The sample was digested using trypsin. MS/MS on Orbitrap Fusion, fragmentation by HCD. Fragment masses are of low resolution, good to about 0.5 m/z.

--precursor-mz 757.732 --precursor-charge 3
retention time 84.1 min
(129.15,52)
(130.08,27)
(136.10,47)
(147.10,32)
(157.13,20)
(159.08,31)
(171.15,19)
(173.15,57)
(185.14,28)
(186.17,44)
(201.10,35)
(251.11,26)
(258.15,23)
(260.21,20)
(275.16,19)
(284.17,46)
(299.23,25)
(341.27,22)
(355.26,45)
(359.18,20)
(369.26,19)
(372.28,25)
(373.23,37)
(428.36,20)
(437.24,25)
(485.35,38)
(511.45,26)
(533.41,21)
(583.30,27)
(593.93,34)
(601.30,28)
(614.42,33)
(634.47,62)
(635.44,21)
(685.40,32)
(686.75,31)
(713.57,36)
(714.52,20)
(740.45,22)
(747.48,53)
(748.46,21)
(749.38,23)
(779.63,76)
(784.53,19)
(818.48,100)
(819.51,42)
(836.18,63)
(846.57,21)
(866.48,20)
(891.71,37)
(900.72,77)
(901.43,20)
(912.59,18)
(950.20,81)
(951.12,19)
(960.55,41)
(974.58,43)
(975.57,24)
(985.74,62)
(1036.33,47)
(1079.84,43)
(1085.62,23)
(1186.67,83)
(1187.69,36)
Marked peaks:
147.10,y1 +K
275.16,y2 +Q
533.41,y4 +EE
634.47,y5 +T
747.48,y6 +L
818.48,y7 +A
974.58,y9 +GV
1186.67,y11 +PD
593.93,y11++
686.75,y12++ +W
779.63,y14++ +GK
836.18,y15++ +L
900.72,y16++ +E
950.20,y17++ +V
985.74,y18++ +A
1036.33,y19++ +T
1079.84,y20++ +S
201.10,b2 +LS
373.23,b4 +TA
601.30,b6 +VE
1085.62,b10
129.15,y1-H2O
284.17,b3-H2O
355.26,b4-H2O
173.15,a2
159.08,imm(W)
635.44,y5 isotope
748.46,y6 isotope
975.57,y9 isotope
1187.69,y11 isotope
Candidates:
#1 LSTAVELGKWPDGVALTEEQK 0.99
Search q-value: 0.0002